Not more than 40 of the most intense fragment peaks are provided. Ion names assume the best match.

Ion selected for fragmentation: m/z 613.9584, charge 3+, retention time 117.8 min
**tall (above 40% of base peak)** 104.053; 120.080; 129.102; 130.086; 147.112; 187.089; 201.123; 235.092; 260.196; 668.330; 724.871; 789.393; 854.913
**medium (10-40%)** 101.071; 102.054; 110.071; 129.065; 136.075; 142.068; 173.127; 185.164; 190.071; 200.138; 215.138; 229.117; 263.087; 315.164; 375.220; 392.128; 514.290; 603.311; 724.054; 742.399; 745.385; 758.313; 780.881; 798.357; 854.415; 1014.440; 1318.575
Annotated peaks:
- 147.112: y1
- 260.196: y2
- 375.220: y3
- 668.330: y11^2+
- 724.871: y12^2+
- 789.393: y13^2+
- 854.913: y14^2+
- 263.087: b2
- 392.128: b3
- 129.102: y1-H2O
- 130.086: y1-NH3
- 780.881: y13-NH3^2+
- 235.092: a2
- 201.123: internal-EV-CO
- 229.117: internal-EV
- 101.071: imm Q
- 102.054: imm E
- 104.053: imm M
Match: MMEIMTREVQTN(+0.98)DLK
How sure: low, 60%
Other contenders: MMEIMTREVQ(+0.98)TNDLK [very low, 35%]
The fragments leave the site open.
Protein: Small ribosomal subunit protein eS1 (RPS3A, P61247)
Residues: 168-182

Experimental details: organism=Homo sapiens. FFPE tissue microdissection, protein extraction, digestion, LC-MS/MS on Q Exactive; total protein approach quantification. Sample details: material: colorectal tissue, microdissected cells (FFPE); clinical group: adenoma. Digestion of the proteins employed trypsin. The fragmentation method was HCD.